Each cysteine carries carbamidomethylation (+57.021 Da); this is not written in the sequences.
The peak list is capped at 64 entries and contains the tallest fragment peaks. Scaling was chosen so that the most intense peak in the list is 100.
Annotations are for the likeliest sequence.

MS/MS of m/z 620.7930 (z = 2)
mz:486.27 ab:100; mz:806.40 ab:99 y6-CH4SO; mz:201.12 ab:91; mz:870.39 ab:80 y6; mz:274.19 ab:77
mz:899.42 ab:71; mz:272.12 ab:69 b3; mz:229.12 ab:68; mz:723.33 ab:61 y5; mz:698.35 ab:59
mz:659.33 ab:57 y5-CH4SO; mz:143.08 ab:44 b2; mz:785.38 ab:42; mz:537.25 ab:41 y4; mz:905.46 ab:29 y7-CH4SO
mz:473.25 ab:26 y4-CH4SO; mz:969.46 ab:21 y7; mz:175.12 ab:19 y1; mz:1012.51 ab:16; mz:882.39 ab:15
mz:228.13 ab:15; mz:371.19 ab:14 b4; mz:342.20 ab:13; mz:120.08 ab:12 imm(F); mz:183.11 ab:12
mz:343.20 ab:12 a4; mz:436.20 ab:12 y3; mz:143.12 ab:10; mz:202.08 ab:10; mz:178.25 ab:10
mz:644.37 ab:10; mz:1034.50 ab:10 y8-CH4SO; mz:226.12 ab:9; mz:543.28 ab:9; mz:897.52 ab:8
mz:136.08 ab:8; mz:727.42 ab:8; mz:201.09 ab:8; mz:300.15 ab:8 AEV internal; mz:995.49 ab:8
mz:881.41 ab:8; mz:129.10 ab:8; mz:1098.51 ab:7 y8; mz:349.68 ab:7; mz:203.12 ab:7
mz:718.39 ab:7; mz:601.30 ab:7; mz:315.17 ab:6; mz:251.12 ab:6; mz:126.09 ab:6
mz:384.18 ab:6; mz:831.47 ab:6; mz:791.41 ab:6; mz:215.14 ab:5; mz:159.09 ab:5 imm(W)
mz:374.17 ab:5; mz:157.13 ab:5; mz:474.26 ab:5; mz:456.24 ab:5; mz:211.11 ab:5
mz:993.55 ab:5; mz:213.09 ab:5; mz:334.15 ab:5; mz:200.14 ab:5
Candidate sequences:
1) AAEVFWTNM[Oxidation]R [99%]
Molecular formula: C55H81N15O16S
Theoretical neutral mass: 1239.5706 Da
Order taken from the database: N8-M9
Looks chimeric with: DLLNSPDPDVR, 2+, precursor 620.81. Ions: 229.12: b2 | 274.19: y2 | 342.20: b3 | 456.24: b4 | 486.27: y4 | 543.28: b5 | 601.30: y5 | 698.35: y6 | 785.38: y7 | 899.42: y8 | 1012.51: y9

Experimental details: The sample derives from Moorella thermoacetica ATCC 39073. Conditions of this sample: strain: ATCC 39073. enzyme=trypsin. Peptides were fragmented with HCD and the spectra were recorded on Orbitrap Fusion Lumos.